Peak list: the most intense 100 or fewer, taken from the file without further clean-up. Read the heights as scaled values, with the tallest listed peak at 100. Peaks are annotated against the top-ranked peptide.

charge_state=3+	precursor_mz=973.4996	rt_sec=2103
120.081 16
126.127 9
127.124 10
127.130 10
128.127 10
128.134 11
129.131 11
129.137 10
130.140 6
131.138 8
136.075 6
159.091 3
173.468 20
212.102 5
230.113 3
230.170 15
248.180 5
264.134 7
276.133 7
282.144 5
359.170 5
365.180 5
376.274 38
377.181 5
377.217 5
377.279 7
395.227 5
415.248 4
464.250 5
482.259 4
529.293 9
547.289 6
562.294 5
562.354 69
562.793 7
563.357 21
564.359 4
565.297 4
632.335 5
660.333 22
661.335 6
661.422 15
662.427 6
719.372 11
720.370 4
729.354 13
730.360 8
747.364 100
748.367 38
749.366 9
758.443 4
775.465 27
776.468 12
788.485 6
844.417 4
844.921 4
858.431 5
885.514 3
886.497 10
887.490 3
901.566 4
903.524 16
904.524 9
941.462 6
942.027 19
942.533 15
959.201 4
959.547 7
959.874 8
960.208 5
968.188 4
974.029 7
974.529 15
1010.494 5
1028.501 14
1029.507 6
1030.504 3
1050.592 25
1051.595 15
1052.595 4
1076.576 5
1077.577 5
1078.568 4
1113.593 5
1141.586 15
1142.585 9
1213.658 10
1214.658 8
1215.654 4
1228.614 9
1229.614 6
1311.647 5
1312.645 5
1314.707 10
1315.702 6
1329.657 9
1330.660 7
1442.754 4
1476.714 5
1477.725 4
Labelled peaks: 376.27 y1+, 562.35 y2+, 661.42 y3+, 775.47 y4+, 903.52 y5+, 1050.59 y6+, 1213.66 y7+, 1314.71 y8+, 1442.75 y9+, 415.25 b2+, 529.29 b3+, 660.33 b4+, 747.36 b5+, 844.42 b6+, 941.46 b7+, 1028.50 b8+, 1141.59 b9+, 1228.61 b10+, 1329.66 b11+, 758.44 y4-NH3+, 886.50 y5-NH3+, 729.35 b5-H2O+, 1010.49 b8-H2O+, 1311.65 b11-H2O+, 1312.65 b11-NH3+, 632.34 a4+, 719.37 a5+, 1113.59 a9+, 212.10 int(QT-H2O), 230.11 int(QT), 264.13 int(SPP-H2O), 276.13 int(FQ), 282.14 int(SPP), 359.17 int(TFQ-H2O), 377.18 int(TFQ), 395.23 int(PPSL), 482.26 int(PPSLS), 120.08 Imm-F, 136.08 Imm-Y, 159.09 Imm-W, 230.17 tag ion, 126.13 tag reporter, 127.12 tag reporter, 127.13 tag reporter, 128.13 tag reporter, 128.13 tag reporter, 129.13 tag reporter, 129.14 tag reporter, 130.14 tag reporter, 131.14 tag reporter, 377.28 y1+ 13C, 563.36 y2+ 13C, 564.36 y2+ 13C2, 661.34 b4+ 13C, 662.43 y3+ 13C, 720.37 a5+ 13C, 730.36 b5-H2O+ 13C, 748.37 b5+ 13C, 749.37 b5+ 13C2, 776.47 y4+ 13C, 904.52 y5+ 13C, 1029.51 b8+ 13C, 1030.50 b8+ 13C2, 1051.60 y6+ 13C, 1052.60 y6+ 13C2, 1142.59 b9+ 13C, 1214.66 y7+ 13C, 1215.65 y7+ 13C2, 1229.61 b10+ 13C, 1315.70 y8+ 13C, 1330.66 b11+ 13C
First choice: [TMT6plex]-GQNMSPPSLSTFQTYFQNVWK[TMT6plex]
Estimated probability: 99%
Modifications: a TMT 6/10/11-plex tag on the N-terminus and a TMT 6/10/11-plex tag on K21 | Precursor mass error: -2.4 ppm | Explained intensity: 81% | Bonds covered: 19 of 20 | Source protein: ATP synthase-like protein (CTHT_0058350, G0SCT4) | Neutral mass: 2917.477 Da | Stretches of unproven order: G1-Q2

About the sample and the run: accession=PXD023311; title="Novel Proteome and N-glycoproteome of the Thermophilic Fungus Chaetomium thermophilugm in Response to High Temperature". Source species: Thermochaetoides thermophila. Sample details: strain: CGMCC 3.17990; material: mycelium; medium: CCM medium; time: 3 days growth; temperature: 30, 50 and 55 °C mixed in one TMT set; fraction: 16. The proteins had been digested by trypsin. The measurements used Q Exactive Plus as the mass spectrometer and HCD for fragmentation.